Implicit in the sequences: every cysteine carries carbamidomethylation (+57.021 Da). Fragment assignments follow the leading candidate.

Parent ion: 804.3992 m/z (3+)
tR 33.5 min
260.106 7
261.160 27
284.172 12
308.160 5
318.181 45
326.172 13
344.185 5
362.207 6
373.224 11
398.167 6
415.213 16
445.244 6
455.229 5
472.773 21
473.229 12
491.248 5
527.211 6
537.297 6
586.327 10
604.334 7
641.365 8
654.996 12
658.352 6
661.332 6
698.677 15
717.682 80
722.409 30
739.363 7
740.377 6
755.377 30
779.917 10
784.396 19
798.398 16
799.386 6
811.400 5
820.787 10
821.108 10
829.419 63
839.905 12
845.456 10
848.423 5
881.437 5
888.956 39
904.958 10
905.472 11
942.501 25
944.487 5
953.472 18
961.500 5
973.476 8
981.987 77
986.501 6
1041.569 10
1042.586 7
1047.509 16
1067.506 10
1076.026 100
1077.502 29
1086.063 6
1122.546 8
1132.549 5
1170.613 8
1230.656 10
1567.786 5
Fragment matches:
b2: 261.160
b3: 318.181
y9++: 472.773
y10++: 537.297
y7: 641.365
y12++: 658.352
y19+++: 698.677
y20+++: 717.682
y13++: 722.409
y21+++: 755.377
y14++: 779.917
parent-H2O+++: 798.398
y15++: 845.456
y16++: 888.956
y17-H2O++: 944.487
y17++: 953.472
y18-NH3++: 973.476
y18++: 981.987
y19++: 1047.509
y20-NH3++: 1067.506
y20++: 1076.026
y21++: 1132.549
First choice: FLGMGESMDKLEEFRPAGLAGR
ID confidence: high, 99%
Chemical formula: C105H167N29O32S2
Monoisotopic mass: 2410.1773 Da
Precursor error: -0.6 ppm
Explained intensity: 57%
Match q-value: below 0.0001
Another precursor seems to contribute: ELTFLLQGPDQEVLPAYVDHK (3+), giving y2 284.172, b4 491.248, b5 604.334, y5 661.332, y7 829.419, y8 942.501, y9 1041.569, y10 1170.613

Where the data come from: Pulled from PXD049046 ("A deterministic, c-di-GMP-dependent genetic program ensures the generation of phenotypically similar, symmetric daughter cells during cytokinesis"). The sample derives from Myxococcus xanthus. Experimental condition: material: cells; treatment: biotin 100 µM and cephalexin 35 µg/ml; time: 4 h; medium: 1% CTT liquid medium; extract: streptavidin enrichment of biotinylated proteins, on-bead tryptic digest. Proteolysis: trypsin. Fragmentation was carried out by HCD, with Orbitrap Exploris 480 as the instrument.